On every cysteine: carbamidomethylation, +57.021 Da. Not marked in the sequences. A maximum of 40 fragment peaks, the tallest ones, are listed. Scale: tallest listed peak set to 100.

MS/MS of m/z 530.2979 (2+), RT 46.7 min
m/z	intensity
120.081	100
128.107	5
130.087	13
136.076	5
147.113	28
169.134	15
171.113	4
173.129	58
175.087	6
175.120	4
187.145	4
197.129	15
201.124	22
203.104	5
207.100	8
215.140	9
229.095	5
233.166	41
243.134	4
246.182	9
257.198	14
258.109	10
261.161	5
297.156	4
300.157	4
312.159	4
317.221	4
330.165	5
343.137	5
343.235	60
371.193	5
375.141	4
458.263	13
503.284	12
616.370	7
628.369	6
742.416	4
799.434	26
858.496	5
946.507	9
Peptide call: LFGNGIDPVK - 99%
Formula: C49H78N12O14; Theoretical neutral mass: 1058.5760 Da; Precursor mass error: +4.9 ppm; Matched intensity: 63%; Source protein: Arginine--tRNA ligase (argS, A0AA87TEW0); Observed mass: 1058.581 Da
Annotated peaks:
imm(F)	120.081
y1-17	130.087
y1	147.113
internal-PV-28	169.134
internal-GI	171.113
internal-PV	197.129
internal-GNG	229.095
a2	233.166
y2	246.182
b2	261.161
internal-DPV	312.159
y3	343.235
y4	458.263
y6	628.369
y7	742.416
y8	799.434
y9	946.507
Probable co-eluting peptide: SIEIIGEAVK/2 at m/z 529.81, with b2 201.124, y3 317.221, b3 330.165, y5 503.284, y6 616.370, y8 858.496

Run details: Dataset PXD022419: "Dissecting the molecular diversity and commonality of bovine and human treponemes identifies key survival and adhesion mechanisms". The sample: organism: Treponema sp. T19; material: cell pellet. Proteolytic enzyme: trypsin. Run on Q Exactive.